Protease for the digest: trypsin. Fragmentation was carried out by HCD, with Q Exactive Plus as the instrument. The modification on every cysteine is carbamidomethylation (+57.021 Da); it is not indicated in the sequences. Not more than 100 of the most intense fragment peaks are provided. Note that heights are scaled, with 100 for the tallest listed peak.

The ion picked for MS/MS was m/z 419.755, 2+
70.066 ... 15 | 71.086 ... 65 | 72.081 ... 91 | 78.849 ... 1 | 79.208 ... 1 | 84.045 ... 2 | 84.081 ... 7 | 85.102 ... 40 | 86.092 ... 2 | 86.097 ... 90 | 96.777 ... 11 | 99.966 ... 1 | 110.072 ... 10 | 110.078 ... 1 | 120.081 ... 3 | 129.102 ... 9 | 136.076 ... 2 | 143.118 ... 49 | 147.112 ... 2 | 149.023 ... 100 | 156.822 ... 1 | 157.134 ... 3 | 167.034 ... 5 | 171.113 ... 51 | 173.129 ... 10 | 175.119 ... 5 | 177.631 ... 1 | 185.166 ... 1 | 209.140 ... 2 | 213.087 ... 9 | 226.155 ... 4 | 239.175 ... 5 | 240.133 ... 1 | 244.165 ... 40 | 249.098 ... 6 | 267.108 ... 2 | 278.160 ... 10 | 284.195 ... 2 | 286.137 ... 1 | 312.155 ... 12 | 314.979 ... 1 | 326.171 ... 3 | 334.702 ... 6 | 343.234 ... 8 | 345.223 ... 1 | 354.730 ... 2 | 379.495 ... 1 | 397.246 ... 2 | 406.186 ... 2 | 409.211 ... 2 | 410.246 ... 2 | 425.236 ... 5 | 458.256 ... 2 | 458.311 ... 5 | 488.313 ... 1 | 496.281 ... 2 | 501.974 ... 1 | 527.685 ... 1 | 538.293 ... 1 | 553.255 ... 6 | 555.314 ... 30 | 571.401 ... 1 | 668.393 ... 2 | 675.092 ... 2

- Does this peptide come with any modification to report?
  No reportable modification.

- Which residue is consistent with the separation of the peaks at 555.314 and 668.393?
  Peak-to-peak difference 113.079; matches leucine or isoleucine (L/I), residue mass 113.084.

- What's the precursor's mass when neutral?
  The value is 837.495 Da, the product of (m/z − 1.00728) and 2.

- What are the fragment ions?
  y1 +K 147.112, y2 +P 244.165, y3 +V 343.234, y4 +D 458.256, y5 +P 555.314, y5^2+ 278.160, y6 +L 668.393, y6^2+ 334.702, b2 +VA 171.113, b3 +L 284.195, b5 +PD 496.281, y1-H2O 129.102, y2-H2O 226.155, a2 143.118, internal-PD 213.087, internal-PDV 312.155, internal-LPD 326.171, internal-LPDV 425.236, P immonium 70.066, V immonium 72.081, K-NH3 immonium 84.081, L/I immonium 86.097

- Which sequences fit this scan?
  VALPDVPK, probability 0.99